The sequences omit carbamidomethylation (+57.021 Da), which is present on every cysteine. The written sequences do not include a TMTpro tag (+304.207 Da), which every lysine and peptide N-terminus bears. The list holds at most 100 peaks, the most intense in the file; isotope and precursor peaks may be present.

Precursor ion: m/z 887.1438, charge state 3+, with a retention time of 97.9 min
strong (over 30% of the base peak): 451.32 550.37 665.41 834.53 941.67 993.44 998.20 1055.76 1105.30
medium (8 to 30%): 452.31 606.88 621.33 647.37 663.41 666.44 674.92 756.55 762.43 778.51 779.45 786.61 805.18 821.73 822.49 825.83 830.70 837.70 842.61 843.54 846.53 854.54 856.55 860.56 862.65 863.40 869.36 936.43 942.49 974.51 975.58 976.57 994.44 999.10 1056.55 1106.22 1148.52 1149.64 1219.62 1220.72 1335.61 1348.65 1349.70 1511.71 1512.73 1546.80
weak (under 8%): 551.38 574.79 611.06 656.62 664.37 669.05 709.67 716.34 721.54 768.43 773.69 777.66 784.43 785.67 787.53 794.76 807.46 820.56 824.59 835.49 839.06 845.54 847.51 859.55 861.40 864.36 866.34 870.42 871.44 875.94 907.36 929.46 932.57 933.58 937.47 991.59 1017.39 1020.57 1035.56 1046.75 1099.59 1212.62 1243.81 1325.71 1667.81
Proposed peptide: DVMQ(deam)QQLAEYQELLDVK, probability 0.90
Mods: deamidation on Q4
Formula: C105[13C]14H193N23[15N]4O38S
Calculated monoisotopic mass: 2658.4072 Da
Bond coverage: 11 of 16
Neutral mass: 2658.410 Da
Residues the ladder does not order: D1-Q5, E12-L13
Marked peaks: y1 451.32 | y1 isotope 452.31 | y2 550.37 | y2 isotope 551.38 | y3-H2O or y8-H2O 2+ 647.37 | y8 2+ 656.62 | y3 665.41 | y3 isotope 666.44 | b9 2+ 674.92 | y10 2+ or b10 2+ 756.55 | b4-NH3 762.43 | y4 778.51 | b11 2+ 820.56 | b12-H2O 2+ 875.94 | b5 907.36 | b13 2+ 941.67 | b14 2+ 998.20 | y6 1020.57 | b6 1035.56 | b15 2+ 1055.76 | b16 2+ 1105.30 | b7 1148.52 | b7 isotope 1149.64 | b8 1219.62 | b8 isotope 1220.72 | b9 1348.65 | b9 isotope 1349.70 | b10 1511.71 | b10 isotope 1512.73

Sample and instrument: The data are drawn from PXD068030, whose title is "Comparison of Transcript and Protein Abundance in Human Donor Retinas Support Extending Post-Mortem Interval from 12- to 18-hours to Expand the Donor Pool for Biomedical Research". Organism: Homo sapiens. The sample: material: retina (macular punch inferior to fovea); mixed in multiplex: post-mortem interval 12 h and 18 h, 7 donors; fraction: high pH fraction 25% acetonitrile. Protein digestion was performed with trypsin. How were the spectra acquired? On Orbitrap Eclipse, using CID. Fragment m/z values are accurate only to about 0.5.